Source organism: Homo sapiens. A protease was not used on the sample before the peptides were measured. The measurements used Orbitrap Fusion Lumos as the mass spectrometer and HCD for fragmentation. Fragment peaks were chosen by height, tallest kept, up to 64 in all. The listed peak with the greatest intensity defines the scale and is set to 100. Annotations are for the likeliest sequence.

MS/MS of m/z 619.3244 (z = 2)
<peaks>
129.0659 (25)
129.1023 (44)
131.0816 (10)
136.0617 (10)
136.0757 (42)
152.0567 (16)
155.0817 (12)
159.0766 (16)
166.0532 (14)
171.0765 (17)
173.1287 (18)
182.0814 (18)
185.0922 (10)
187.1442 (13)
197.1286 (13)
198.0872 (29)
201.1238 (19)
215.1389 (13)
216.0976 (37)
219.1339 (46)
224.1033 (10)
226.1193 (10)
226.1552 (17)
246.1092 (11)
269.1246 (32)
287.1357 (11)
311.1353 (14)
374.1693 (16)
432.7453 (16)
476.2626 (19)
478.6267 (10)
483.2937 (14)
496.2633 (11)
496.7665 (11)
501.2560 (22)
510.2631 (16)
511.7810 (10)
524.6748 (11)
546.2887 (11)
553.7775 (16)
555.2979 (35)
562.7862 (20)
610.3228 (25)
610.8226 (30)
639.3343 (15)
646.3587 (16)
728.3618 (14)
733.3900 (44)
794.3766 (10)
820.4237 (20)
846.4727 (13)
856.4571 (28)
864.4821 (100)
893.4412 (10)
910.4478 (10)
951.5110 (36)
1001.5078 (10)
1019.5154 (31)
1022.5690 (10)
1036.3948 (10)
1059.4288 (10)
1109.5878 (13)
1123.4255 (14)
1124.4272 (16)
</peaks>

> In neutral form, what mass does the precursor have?
Computed: 1236.634 Da. Method: (m/z − 1.00728) × 2.

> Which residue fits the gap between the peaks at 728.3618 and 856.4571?
Gap of 128.0953 observed, consistent with residue mass 128.0950 for lysine (K).

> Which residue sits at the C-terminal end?
Leucine or isoleucine, L/I.

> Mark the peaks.
y7 = 864.4821, y2 = 219.1339, internal PKEKYS = 733.3900, imm. Y = 136.0757, b3 = 216.0976, y8 = 951.5110, y10^2 = 555.2979, b4-H2O = 269.1246, b10 = 1019.5154, precursor-NH3^2 = 610.8226, b3-H2O = 198.0872, b9 = 856.4571, precursor-H2O^2 = 610.3228, b2 = 129.0659, b10-H2O^2 = 501.2560, y2-H2O = 201.1238, y8^2 = 476.2626, internal PK = 226.1552, b11^2 = 553.7775, y7^2 = 432.7453, internal PKEKY = 646.3587, b10^2 = 510.2631, internal AS = 159.0766, b5 = 374.1693, y5 = 639.3343, b8 = 728.3618, internal PKEK = 483.2937, y7-H2O = 846.4727, y10 = 1109.5878, y10-H2O^2 = 546.2887, internal SAS = 246.1092, b4 = 287.1357, internal AS-CO = 131.0816, internal SP = 185.0922, y9 = 1022.5690, y9^2 = 511.7810, b10-H2O = 1001.5078

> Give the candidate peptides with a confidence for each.
GASASPKEKYSL [confident]